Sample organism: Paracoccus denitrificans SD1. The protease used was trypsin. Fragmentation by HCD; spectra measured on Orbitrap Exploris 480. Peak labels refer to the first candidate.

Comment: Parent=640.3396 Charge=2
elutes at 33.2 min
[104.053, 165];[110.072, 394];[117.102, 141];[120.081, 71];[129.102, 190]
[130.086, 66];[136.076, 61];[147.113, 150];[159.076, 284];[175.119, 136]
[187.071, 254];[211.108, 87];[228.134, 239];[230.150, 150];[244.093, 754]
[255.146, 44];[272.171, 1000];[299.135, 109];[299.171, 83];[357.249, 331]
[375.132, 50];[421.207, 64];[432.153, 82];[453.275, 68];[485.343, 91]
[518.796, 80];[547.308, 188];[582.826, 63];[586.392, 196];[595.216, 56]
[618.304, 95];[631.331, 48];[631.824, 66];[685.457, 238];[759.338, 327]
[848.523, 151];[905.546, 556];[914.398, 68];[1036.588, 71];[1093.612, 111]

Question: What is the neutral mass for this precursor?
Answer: The expression (m/z − 1.00728) × 2 evaluates to 1278.665 Da.

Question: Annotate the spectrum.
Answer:
147.113  y1
357.249  y3
485.343  y4
586.392  y5
685.457  y6
848.523  y7
905.546  y8
453.275  y8++
1036.588  y9
518.796  y9++
1093.612  y10
547.308  y10++
582.826  y11++
187.071  b2
244.093  b3
375.132  b4
432.153  b5
595.216  b6
129.102  y1-H2O
130.086  y1-NH3
159.076  a2
631.331  parent-H2O++
631.824  parent-NH3++
230.150  int. TK
421.207  int. GYVT
104.053  immonium M
136.076  immonium Y

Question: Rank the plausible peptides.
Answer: DAGMGYVTKPLK
How sure: 99%
Could also be: -

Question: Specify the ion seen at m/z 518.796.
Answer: Peak at m/z 518.796, assigned y9++: the last 9 residues (MGYVTKPLK), charge 2+.

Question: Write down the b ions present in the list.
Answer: b2, b3, b4, b5 and b6.

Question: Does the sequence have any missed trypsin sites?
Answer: No, none.

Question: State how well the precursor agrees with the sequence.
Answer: Calc. m/z 640.3394, error +0.3 ppm.